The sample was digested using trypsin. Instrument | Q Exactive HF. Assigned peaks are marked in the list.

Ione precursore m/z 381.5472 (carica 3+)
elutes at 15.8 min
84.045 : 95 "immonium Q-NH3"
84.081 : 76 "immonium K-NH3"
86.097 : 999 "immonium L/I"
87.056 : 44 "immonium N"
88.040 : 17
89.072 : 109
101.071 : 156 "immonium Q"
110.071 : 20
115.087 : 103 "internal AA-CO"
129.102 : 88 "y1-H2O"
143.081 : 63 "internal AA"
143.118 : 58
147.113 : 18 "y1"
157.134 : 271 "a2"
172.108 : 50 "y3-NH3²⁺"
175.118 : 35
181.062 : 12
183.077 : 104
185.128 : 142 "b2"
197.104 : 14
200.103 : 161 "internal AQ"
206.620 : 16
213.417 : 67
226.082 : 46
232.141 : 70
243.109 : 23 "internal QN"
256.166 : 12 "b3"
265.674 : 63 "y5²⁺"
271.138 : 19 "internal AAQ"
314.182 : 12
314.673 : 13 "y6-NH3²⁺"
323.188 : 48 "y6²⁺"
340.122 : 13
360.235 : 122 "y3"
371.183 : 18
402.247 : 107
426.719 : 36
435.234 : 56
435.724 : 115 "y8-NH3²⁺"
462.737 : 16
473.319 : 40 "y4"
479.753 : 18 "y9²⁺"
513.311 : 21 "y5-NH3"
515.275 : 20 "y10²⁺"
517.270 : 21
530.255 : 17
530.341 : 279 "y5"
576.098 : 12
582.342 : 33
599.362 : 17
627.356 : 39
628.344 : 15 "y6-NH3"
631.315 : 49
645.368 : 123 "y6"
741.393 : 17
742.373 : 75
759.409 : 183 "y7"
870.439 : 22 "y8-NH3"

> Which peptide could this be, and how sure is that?
LAAQNN[+0.9840]GIGRK
Match confidence: 0.99

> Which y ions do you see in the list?
y1, y3, y4, y5, y6, y7, y9 and y10.